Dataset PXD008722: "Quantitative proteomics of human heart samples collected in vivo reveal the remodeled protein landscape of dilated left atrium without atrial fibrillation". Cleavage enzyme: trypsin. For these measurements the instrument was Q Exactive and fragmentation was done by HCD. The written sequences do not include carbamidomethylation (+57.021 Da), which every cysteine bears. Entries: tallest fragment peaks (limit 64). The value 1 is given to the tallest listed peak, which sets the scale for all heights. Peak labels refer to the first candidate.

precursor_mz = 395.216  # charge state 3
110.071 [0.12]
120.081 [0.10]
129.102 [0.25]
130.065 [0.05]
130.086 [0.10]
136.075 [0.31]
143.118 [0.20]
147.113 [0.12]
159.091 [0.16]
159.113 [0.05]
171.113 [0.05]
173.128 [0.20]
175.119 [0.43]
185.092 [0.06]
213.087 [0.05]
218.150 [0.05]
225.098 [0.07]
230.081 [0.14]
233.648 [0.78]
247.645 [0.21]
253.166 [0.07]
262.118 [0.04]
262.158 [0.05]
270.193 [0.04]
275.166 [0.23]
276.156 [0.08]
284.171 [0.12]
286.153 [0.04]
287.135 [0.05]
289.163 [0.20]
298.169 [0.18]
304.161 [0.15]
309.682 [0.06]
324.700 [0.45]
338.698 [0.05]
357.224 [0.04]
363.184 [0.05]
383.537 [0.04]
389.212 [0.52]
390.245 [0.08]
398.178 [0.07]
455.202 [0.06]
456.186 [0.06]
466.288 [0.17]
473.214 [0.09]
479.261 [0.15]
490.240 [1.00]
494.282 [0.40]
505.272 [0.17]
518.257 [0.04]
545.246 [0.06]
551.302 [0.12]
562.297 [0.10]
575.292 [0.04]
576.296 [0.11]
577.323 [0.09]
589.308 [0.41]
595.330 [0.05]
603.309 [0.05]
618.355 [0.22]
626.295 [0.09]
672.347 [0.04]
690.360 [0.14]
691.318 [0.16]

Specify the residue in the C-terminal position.
Arginine (R)

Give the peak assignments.
- 175.12: y1
- 304.16: y2
- 490.24: y3
- 589.31: y4
- 690.36: y5
- 270.19: b2
- 357.22: b3
- 494.28: b4
- 247.65: b4^2
- 595.33: b5
- 298.17: b5^2
- 286.15: y2-H2O
- 287.14: y2-NH3
- 473.21: y3-NH3
- 672.35: y5-H2O
- 253.17: b2-NH3
- 577.32: b5-H2O
- 289.16: b5-H2O^2
- 338.70: b6-H2O^2
- 466.29: a4
- 389.21: precursor-H2O^3
- 225.10: SH internal
- 110.07: immonium H
- 159.09: immonium W

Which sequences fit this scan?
{"LRSHTVWER": 0.99}

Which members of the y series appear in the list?
y1, y2, y3, y4 and y5.

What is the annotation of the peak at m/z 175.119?
Ion y1 is the peak at m/z 175.119: the last residue (R), charge 1+.

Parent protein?
Myomesin-2 (MYOM2, P54296), residues 160 to 168.